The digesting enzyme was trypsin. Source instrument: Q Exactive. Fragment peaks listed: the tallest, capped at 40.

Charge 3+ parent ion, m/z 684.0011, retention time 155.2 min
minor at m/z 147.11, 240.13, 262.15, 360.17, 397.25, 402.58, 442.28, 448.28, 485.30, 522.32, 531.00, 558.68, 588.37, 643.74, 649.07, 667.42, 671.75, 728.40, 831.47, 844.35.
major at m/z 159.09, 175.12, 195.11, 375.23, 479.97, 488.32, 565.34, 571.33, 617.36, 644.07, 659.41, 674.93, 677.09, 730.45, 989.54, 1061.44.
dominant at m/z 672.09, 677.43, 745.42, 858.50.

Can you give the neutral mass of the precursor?
2048.981 Da, from (m/z − 1.00728) × 3.

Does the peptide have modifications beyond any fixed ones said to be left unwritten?
Yes (carbamidomethylation on C3 and carbamidomethylation on C5).

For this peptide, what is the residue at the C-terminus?
Arginine (R)

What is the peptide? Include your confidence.
KAC(+57.02)PC(+57.02)ASSAQMLQELLSR
Assignment confidence: almost certain, 99%

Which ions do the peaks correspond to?
175.12 y1
262.15 y2
360.17 b3
375.23 y3
488.32 y4
617.36 y5
728.40 y6-NH3
745.42 y6
844.35 b8-H2O
858.50 y7
989.54 y8
1061.44 b10

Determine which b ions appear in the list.
b3 and b10.

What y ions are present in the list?
y1, y2, y3, y4, y5, y6, y7 and y8.